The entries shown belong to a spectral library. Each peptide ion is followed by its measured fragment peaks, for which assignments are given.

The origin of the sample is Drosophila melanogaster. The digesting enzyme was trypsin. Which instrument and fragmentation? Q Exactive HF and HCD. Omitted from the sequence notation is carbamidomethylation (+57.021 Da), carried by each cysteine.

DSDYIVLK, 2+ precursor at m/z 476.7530
70.030/0.045,
70.066/0.187,
72.082/0.163 immonium V,
74.061/0.049,
84.045/0.134,
84.082/0.227 immonium K-NH3,
86.097/0.787 immonium L/I,
87.056/0.049,
88.040/0.484 a1,
101.071/0.153,
102.056/0.113,
110.072/0.249,
115.051/0.106,
120.081/0.342,
129.103/0.333 y1-H2O,
130.050/0.339,
130.087/0.267 y1-NH3,
136.076/0.479 immonium Y,
139.051/0.083,
143.118/0.039,
147.113/0.569 y1,
157.061/0.243,
173.129/0.212,
175.072/1.000 a2,
175.119/0.211,
185.056/0.314 b2-H2O,
185.165/0.087 internal IV-CO,
187.144/0.667,
201.123/0.222,
203.066/0.316 b2,
207.113/0.678,
213.161/0.128 internal IV,
228.098/0.041,
235.108/0.129,
242.187/0.083 y2-H2O,
249.159/0.100 internal YI-CO,
251.103/0.113 internal DY-CO,
251.152/0.038,
260.197/0.540 y2,
277.122/0.037,
277.153/0.191 internal YI,
279.098/0.205 internal DY,
300.082/0.168 b3-H2O,
302.771/0.042,
318.094/0.125 b3,
330.166/0.048,
335.152/0.045,
357.671/0.090,
359.267/0.469 y3,
376.223/0.145 internal YIV,
392.183/0.426 internal DYI,
421.066/0.036,
472.350/0.286 y4,
481.159/0.047 b4,
488.282/0.094,
491.249/0.144 internal DYIV,
577.278/0.171,
587.354/0.126,
598.777/0.035,
635.414/0.314 y5,
714.334/0.134,
716.395/0.152,
750.437/0.220 y6,
757.910/0.034
Posterior probability: 0.99

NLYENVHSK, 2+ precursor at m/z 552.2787
84.045/0.087 immonium E-H2O,
84.082/0.350 immonium K-NH3,
86.097/1.000 immonium L/I,
88.040/0.150,
100.076/0.083,
110.072/0.191 immonium H,
129.066/0.061,
129.103/0.377 y1-H2O,
130.087/0.203 y1-NH3,
136.076/0.279 immonium Y,
141.102/0.066,
145.098/0.053,
147.077/0.061,
147.113/0.490 y1,
154.348/0.066,
155.118/0.061,
170.091/0.051,
173.129/0.284,
175.072/0.058,
175.119/0.221,
183.078/0.052,
183.113/0.207,
199.107/0.043,
200.139/0.706 a2,
201.123/0.070,
220.028/0.046,
220.045/0.293,
220.071/0.343,
225.044/0.050,
228.134/0.073 b2,
234.147/0.050 y2,
239.094/0.047,
240.098/0.054,
260.198/0.367,
260.224/0.043,
265.093/0.415,
270.144/0.052,
281.125/0.222,
282.119/0.270,
288.204/0.056,
371.204/0.149 y3,
404.246/0.052,
428.250/0.313,
492.225/0.072,
516.195/0.094,
534.237/0.077,
584.314/0.061 y5,
591.302/0.075,
596.351/0.047,
617.283/0.068,
678.325/0.072,
695.332/0.050,
700.320/0.053,
713.358/0.152 y6,
718.333/0.045,
720.337/0.071,
775.390/0.087,
776.378/0.275,
815.349/0.275,
876.427/0.261 y7,
877.410/0.072,
889.454/0.052,
893.860/0.045,
928.429/0.050
Posterior probability: 0.99